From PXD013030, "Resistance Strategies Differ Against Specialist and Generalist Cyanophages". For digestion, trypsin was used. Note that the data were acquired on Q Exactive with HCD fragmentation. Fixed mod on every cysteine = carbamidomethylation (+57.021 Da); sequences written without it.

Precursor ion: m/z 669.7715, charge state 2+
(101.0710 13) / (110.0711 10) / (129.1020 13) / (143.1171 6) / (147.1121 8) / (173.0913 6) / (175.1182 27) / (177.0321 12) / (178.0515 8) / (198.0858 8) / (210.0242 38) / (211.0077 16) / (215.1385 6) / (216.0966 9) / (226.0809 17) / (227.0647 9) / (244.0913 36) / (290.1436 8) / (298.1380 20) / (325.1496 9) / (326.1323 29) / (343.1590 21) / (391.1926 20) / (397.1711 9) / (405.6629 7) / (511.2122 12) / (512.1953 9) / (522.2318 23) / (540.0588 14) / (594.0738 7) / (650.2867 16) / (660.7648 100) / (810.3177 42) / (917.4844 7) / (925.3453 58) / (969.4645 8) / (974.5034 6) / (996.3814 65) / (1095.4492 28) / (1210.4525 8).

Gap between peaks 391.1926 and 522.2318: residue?
Here the gap is 131.0392, a match for methionine (M) with its residue mass of 131.0405.

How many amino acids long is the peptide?
The peptide has 11 residues.

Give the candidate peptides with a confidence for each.
QDVADCQMTDR (prob. 99%)

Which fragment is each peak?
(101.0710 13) [a1] / (110.0711 10) [?] / (129.1020 13) [?] / (143.1171 6) [?] / (147.1121 8) [?] / (173.0913 6) [?] / (175.1182 27) [y1] / (177.0321 12) [?] / (178.0515 8) [?] / (198.0858 8) [?] / (210.0242 38) [?] / (211.0077 16) [?] / (215.1385 6) [?] / (216.0966 9) [a2] / (226.0809 17) [b2-H2O] / (227.0647 9) [b2-NH3] / (244.0913 36) [b2] / (290.1436 8) [y2] / (298.1380 20) [?] / (325.1496 9) [b3-H2O] / (326.1323 29) [b3-NH3] / (343.1590 21) [b3] / (391.1926 20) [y3] / (397.1711 9) [b4-NH3] / (405.6629 7) [y6++] / (511.2122 12) [b5-H2O] / (512.1953 9) [b5-NH3] / (522.2318 23) [y4] / (540.0588 14) [?] / (594.0738 7) [?] / (650.2867 16) [y5] / (660.7648 100) [precursor-H2O++] / (810.3177 42) [y6] / (917.4844 7) [?] / (925.3453 58) [y7] / (969.4645 8) [?] / (974.5034 6) [?] / (996.3814 65) [y8] / (1095.4492 28) [y9] / (1210.4525 8) [?].